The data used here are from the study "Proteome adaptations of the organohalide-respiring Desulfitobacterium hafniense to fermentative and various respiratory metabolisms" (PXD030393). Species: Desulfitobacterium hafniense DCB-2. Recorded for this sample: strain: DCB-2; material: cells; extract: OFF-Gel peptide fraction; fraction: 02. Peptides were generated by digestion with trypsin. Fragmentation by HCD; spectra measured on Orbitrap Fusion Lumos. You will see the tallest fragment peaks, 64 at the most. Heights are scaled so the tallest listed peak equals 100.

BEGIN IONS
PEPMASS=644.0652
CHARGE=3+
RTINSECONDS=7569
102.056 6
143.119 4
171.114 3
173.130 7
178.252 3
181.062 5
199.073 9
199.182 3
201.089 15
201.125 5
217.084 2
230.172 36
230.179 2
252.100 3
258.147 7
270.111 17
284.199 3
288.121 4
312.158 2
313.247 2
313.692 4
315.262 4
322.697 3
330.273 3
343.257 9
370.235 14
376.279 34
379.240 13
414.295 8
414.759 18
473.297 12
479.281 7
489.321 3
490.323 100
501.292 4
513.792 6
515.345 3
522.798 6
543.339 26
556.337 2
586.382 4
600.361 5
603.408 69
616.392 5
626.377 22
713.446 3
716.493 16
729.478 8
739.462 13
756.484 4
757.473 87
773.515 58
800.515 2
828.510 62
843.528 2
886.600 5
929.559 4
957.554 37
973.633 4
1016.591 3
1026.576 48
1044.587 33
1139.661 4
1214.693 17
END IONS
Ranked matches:
1. (tmt)-LAETLAESLGLLNK(tmt), 99%
PTMs: a TMT 6/10/11-plex tag on the N-terminus and a TMT 6/10/11-plex tag on K14; Chemical formula: C81[13C]8H154N18[15N]2O26; Precursor error: +9.6 ppm; Share of listed intensity explained: 87%; Bond coverage: 12 of 13; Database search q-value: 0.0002; Neutral mass: 1929.174 Da
Annotated peaks: Imm-E at 102.056, int(LG-CO) at 143.119, int(LG) at 171.114, int(SL-CO) at 173.130, int(ES-H2O) at 199.073, int(AE) at 201.089, int(SL) at 201.125, int(ES) at 217.084, tag ion at 230.172, int(SLG) at 258.147, int(AES-H2O) at 270.111, int(LGL) at 284.199, int(AES) at 288.121, a1 at 315.262, b1 at 343.257, y1 at 376.279, b2 at 414.295, y2-NH3 at 473.297, y2 at 490.323, a3 at 515.345, b3 at 543.339, y3-NH3 at 586.382, y3 at 603.408, b4-H2O at 626.377, y4 at 716.493, a5 at 729.478, b5-H2O at 739.462, y5-NH3 at 756.484, b5 at 757.473, y5 at 773.515, a6 at 800.515, b6 at 828.510, y6 at 886.600, a7 at 929.559, b7 at 957.554, y7 at 973.633, a8 at 1016.591, b8-H2O at 1026.576, b8 at 1044.587, b9-H2O at 1139.661, b10 at 1214.693